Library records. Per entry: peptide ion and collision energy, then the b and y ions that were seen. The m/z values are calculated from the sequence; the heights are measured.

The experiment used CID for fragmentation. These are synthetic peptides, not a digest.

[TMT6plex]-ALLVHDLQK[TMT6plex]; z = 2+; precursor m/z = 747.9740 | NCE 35
301.207 210 b1
376.276 470 y1
414.291 360 b2
435.256 30 y5++
439.768 30 b6++
484.790 40 y6++
504.334 200 y2
527.375 719 b3
560.340 40 b8++
597.874 90 y8++
617.418 999 y3
626.444 799 b4
732.445 519 y4
763.503 190 b5
869.504 899 y5
878.530 749 b6
968.573 500 y6
991.614 180 b7
1081.657 330 y7
1119.672 280 b8
1194.741 170 y8

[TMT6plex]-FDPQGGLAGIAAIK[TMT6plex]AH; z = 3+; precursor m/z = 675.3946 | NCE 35
227.114 110 y2
292.690 20 y3++
349.232 60 y4++
377.239 30 b1
384.750 120 y5++
420.269 160 y6++
476.811 40 y7++
492.266 599 b2
505.321 90 y8++
540.840 80 y9++
584.372 480 y3
589.318 30 b3
597.382 50 y10++
625.893 140 y11++
654.404 230 y12++
697.456 380 y4
717.377 100 b4
718.433 40 y13++
766.959 879 y14++
768.493 689 y5
774.398 50 b5
824.473 30 y15++
831.420 569 b6
839.530 699 y6
899.535 969 b14++
935.054 999 b15++
944.504 250 b7
952.614 70 y7
1009.636 210 y8
1015.541 200 b8
1072.562 569 b9
1080.673 60 y9
1185.646 90 b10
1193.757 180 y10
1256.684 50 b11
1307.800 20 y12
1327.721 40 b12
1440.805 20 b13

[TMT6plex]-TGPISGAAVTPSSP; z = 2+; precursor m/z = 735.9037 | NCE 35
331.218 10 b1
387.187 270 y4
388.239 50 b2
488.235 549 y5
587.304 30 y6
598.376 60 b4
658.341 50 y7
685.408 60 b5
813.467 60 b7
873.431 30 y10
884.504 70 b8
983.572 999 b9
986.515 10 y11
1083.568 30 y12
1084.620 779 b10
1268.705 20 b12
1355.737 40 b13

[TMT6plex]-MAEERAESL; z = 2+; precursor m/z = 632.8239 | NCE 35
219.134 50 y2
288.161 10 y5++
361.211 190 b1
423.721 360 b5++
432.248 190 b2
459.239 110 b6++
523.761 839 b7++
561.290 999 b3
567.277 330 b8++
575.315 460 y5
690.333 380 b4
704.357 899 y6
833.400 110 y7
846.434 10 b5
904.437 380 y8
1046.514 20 b7

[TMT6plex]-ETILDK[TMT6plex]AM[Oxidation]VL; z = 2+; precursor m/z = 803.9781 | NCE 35
359.213 180 b1
460.260 190 b2
461.267 50 y6++
573.345 290 b3
574.352 110 y8++
579.860 180 b6++
615.379 300 b7++
624.875 10 y9++
686.429 280 b4
688.897 370 b8++
738.431 999 b9++
806.501 80 y5
921.528 100 y6
1034.612 110 y7
1147.696 50 y8
1158.714 30 b6
1229.751 30 b7
1248.744 80 y9

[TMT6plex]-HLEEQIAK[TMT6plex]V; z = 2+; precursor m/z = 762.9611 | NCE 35
367.229 190 b1
433.732 10 b5++
475.344 130 y2
480.313 130 b2
490.274 10 b6++
546.381 240 y3
609.356 230 b3
659.465 140 y4
704.422 999 b8++
738.398 200 b4
787.524 130 y5
866.457 160 b5
916.567 220 y6
979.541 140 b6
1045.609 200 y7
1050.578 120 b7
1158.693 270 y8

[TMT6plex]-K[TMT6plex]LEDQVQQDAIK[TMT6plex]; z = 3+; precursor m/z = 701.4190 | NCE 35
280.702 10 y3++
294.218 20 b1++
350.760 20 b2++
376.276 250 y1
415.281 90 b3++
472.794 999 b4++
489.360 160 y2
536.824 270 b5++
560.397 340 y3
586.358 220 b6++
587.428 180 b1
637.351 40 y9++
650.387 330 b7++
675.424 220 y4
714.417 220 b8++
771.930 420 b9++
803.482 170 y5
807.449 190 b10++
829.555 20 b3
863.991 80 b11++
931.541 110 y6
944.582 70 b4
1030.609 30 y7
1072.640 50 b5
1158.668 120 y8
1171.709 80 b6
1273.695 20 y9
1299.767 20 b7

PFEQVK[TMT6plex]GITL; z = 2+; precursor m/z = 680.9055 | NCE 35
233.150 103 y2
346.234 11 y3
430.294 34 y6++
494.324 333 y7++
502.230 11 b4
508.292 999 b7++
558.845 23 y8++
564.834 976 b8++
601.298 207 b5
615.358 999 b9++
987.640 34 y7
1015.577 368 b7
1128.661 333 b8
1229.709 23 b9

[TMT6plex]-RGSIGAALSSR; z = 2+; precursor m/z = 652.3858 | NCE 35
262.151 59 y2
267.156 12 y5++
331.185 48 y7++
349.183 71 y3
350.719 24 b5++
386.271 452 b1
387.727 59 y8++
421.756 190 b7++
431.243 12 y9++
443.293 59 b2
459.754 250 y10++
462.267 24 y4
478.298 262 b8++
521.814 214 b9++
530.325 83 b3
533.304 95 y5
565.330 416 b10++
604.341 119 y6
661.363 83 y7
700.430 71 b5
771.467 119 b6
774.447 83 y8
842.505 166 b7
861.479 119 y9
918.500 999 y10
955.589 178 b8
1042.621 83 b9
1129.653 416 b10

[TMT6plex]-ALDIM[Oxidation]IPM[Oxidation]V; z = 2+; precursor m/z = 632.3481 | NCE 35
265.122 10 y2
362.174 699 y3
475.258 40 y4
529.318 10 b3
622.294 30 y5
642.402 20 b4
789.438 50 b5
902.522 999 b6

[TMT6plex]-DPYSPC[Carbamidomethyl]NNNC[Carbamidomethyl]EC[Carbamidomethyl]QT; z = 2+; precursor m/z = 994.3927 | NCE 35
345.197 200 b1
408.155 40 y3
442.250 30 b2
537.197 20 y4
605.313 779 b3
692.345 999 b4
697.228 40 y5
811.271 80 y6
925.314 110 y7
949.429 100 b6
1039.357 60 y8
1063.472 120 b7
1177.515 240 b8
1199.387 10 y9
1291.557 100 b9
1296.440 809 y10
1383.472 549 y11
1451.588 80 b10
1580.631 130 b11
1643.588 160 y13
1740.661 60 b12

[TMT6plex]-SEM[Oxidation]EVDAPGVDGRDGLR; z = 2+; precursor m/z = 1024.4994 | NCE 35
345.224 157 y3
446.245 39 b2
460.251 59 y4
673.374 313 y6
722.323 39 b4
821.391 20 b5
852.391 39 b14++
866.402 20 y16++
936.418 999 b6
937.444 333 b16++
944.491 78 y9
1007.455 137 b7
1041.544 20 y10
1112.581 607 y11
1260.598 39 b10
1326.676 20 y13
1375.625 372 b11
1588.747 20 b13
1703.774 157 b14
1873.880 20 b16

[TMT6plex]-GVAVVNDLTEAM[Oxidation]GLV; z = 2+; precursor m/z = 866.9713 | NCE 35
288.192 118 y3
386.260 118 b2
435.227 118 y4
457.297 235 b3
506.264 352 y5
556.366 411 b4
635.307 176 y6
655.434 587 b5
736.355 352 y7
769.477 235 b6
849.439 999 y8
884.504 118 b7
964.466 118 y9
997.588 823 b8
1078.509 176 y10
1098.636 470 b9
1177.577 176 y11
1227.678 646 b10
1276.645 118 y12
1298.715 470 b11
1445.751 235 b12
1446.751 176 y14

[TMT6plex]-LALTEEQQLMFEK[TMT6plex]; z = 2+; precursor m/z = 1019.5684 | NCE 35
343.254 20 b1
376.276 300 y1
414.291 200 b2
505.318 180 y2
527.375 400 b3
628.423 210 b4
652.387 360 y3
757.466 260 b5
783.427 999 y4
886.508 569 b6
896.511 210 y5
1142.625 460 b8
1152.628 370 y7
1255.710 649 b9
1281.671 500 y8
1386.750 529 b10
1410.714 220 y9
1511.761 210 y10
1624.845 190 y11
1695.882 220 y12